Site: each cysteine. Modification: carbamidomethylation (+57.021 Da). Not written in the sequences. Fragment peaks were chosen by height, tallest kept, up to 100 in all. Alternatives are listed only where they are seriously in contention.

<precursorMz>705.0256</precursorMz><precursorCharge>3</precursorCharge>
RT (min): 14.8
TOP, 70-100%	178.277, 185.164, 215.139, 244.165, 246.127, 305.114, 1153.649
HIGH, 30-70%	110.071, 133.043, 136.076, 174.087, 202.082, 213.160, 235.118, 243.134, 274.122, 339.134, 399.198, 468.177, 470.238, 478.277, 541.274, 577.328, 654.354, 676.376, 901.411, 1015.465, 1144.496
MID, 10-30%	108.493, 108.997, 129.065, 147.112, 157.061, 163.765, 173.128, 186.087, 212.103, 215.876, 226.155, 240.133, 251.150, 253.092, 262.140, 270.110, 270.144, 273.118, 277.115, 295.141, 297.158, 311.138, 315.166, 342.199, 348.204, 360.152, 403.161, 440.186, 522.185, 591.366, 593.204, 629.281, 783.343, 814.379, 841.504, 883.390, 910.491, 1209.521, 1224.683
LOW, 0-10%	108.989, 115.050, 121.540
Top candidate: IESSNAESAAPSQHLLPHPK
ID confidence: 0.90
PTMs: none
Monoisotopic mass: 2112.0600 Da
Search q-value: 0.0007
Species: Homo sapiens
Order not shown by the fragments: I1-E2, S3-A9, P11-Q13, H14-L15, P17-H18
Peak assignments: 215.139 a2; 1153.649 y10; 244.165 y2; 243.134 b2; 478.277 y4; 577.328 y10²⁺; 110.071 immonium H; 676.376 internal PSQHLL; 147.112 y1; 591.366 y5; 841.504 y7; 1224.683 y11; 273.118 internal SNA; 348.204 internal LPH; 360.152 internal SSNA; 226.155 y2-H2O; 240.133 internal AAP

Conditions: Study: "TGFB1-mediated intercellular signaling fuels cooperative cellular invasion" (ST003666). Species: Homo sapiens. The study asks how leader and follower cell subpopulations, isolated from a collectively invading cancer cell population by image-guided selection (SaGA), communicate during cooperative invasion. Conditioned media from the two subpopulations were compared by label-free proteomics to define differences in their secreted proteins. Conditions of this sample: material: conditioned medium; strain: follower subpopulation. Proteins were cut into peptides with trypsin. The instrument was Thermo Orbitrap Fusion Lumos Tribrid, and the fragmentation method was HCD.